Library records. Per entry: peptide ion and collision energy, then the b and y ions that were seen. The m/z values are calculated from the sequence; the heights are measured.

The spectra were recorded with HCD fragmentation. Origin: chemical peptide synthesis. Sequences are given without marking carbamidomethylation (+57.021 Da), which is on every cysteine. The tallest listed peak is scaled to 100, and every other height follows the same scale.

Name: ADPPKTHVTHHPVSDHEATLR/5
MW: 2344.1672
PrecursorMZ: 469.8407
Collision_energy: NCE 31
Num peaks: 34
175.119 20 y1
187.071 56 b2
195.129 1 y3++
284.124 2 b3
288.203 8 y2
363.698 31 y6++
375.528 54 y10+++
389.251 28 y3
421.212 34 y7++
460.288 71 y4
464.728 33 y8++
466.901 9 y12+++
500.583 10 y13+++
509.272 7 b5
514.262 21 y9++
533.606 8 y14+++
562.788 100 y10++
579.292 8 y15+++
589.330 39 y5
611.310 1 b11++
612.975 14 y16+++
631.318 13 y11++
655.673 8 y17+++
688.024 25 y18+++
699.847 2 y12++
726.389 9 y6
750.371 3 y13++
799.905 3 y14++
841.416 5 y7
868.435 2 y15++
918.959 3 y16++
928.448 13 y8
1027.517 3 y9
1124.569 9 y10

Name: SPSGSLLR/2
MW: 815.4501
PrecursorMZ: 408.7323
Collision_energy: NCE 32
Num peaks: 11
175.119 20 y1
185.092 20 b2
272.124 1 b3
288.203 5 y2
365.216 20 y7++
401.287 4 y3
488.319 7 y4
545.341 34 y5
632.373 100 y6
642.346 6 b7
729.425 5 y7

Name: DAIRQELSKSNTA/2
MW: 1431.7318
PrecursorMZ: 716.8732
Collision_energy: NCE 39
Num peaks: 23
187.071 16 b2
191.103 30 y2
300.155 10 b3
305.146 2 y3
357.182 6 b6++
456.257 35 b4
520.273 6 y5
521.288 2 b9++
564.804 27 b10++
567.299 6 y10++
584.315 14 b5
607.305 4 y6
621.826 7 b11++
623.841 1 y11++
659.360 2 y12++
672.349 3 b12++
713.358 100 b6
826.442 54 b7
913.474 51 b8
1041.569 33 b9
1128.601 5 b10
1133.591 1 y10
1242.644 2 b11

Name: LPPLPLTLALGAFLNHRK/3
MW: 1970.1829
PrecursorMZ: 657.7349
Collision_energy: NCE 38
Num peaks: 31
147.113 17 y1
211.144 84 b2
303.214 8 y2
308.197 44 b3
334.204 3 y5++
407.738 10 y6++
421.281 8 b4
440.273 15 y3
443.256 4 y7++
471.767 13 y8++
518.334 8 b5
528.309 3 y9++
554.316 22 y4
563.828 4 y10++
620.370 14 y11++
667.400 28 y5
670.893 20 y12++
727.436 4 y13++
732.465 15 b7
775.962 48 y14++
814.468 43 y6
832.504 3 y15++
881.030 9 y16++
885.505 23 y7
929.557 3 y17++
942.527 100 y8
1055.611 48 y9
1126.648 45 y10
1239.732 17 y11
1340.780 23 y12
1550.917 10 y14

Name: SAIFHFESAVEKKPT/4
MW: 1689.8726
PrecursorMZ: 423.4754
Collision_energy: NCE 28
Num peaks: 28
120.066 5 y1
159.076 38 b2
217.118 32 y2
237.158 2 y4++
272.160 3 b3
301.679 4 y5++
345.213 11 y3
351.213 14 y6++
386.732 3 y7++
416.703 2 b7++
419.229 6 b4
424.891 62 y11+++
430.248 10 y8++
473.308 13 y4
473.914 80 y12+++
494.769 6 y9++
511.608 100 y13+++
535.287 44 y14+++
568.303 34 y10++
602.351 21 y5
636.833 41 y11++
701.419 7 y6
710.367 22 y12++
772.456 2 y7
832.399 10 b7
859.488 3 y8
988.531 1 y9
1135.599 2 y10

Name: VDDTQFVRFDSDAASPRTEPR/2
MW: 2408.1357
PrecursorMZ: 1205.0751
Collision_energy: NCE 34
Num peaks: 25
175.119 14 y1
272.172 100 y2
401.214 5 y3
502.262 14 y4
559.236 7 b5
593.794 7 y11++
706.304 7 b6
755.416 12 y6
802.892 2 y14++
805.373 5 b7
842.448 5 y7
925.961 5 y16++
961.474 7 b8
984.522 70 y9
1004.972 5 b18++
1040.514 77 y18++
1069.493 37 b19++
1098.027 72 y19++
1099.549 5 y10
1108.542 5 b9
1118.019 30 b20++
1186.581 47 y11
1223.569 74 b10
1425.628 58 b12
1654.734 5 b15

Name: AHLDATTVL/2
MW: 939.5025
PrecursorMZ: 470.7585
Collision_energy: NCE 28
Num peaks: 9
132.102 100 y1
209.103 16 b2
231.170 30 y2
322.187 17 b3
437.214 16 b4
508.251 40 b5
609.299 24 b6
710.347 75 b7
809.415 67 b8

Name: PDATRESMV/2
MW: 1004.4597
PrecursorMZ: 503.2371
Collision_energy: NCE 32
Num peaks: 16
118.086 9 y1
213.087 21 b2
249.127 4 y2
271.140 1 b5++
284.124 4 b3
335.661 4 b6++
379.177 21 b7++
444.698 4 b8++
541.273 1 b5
621.302 4 y5
670.315 3 b6
722.350 14 y6
757.348 21 b7
793.387 53 y7
888.388 13 b8
908.414 100 y8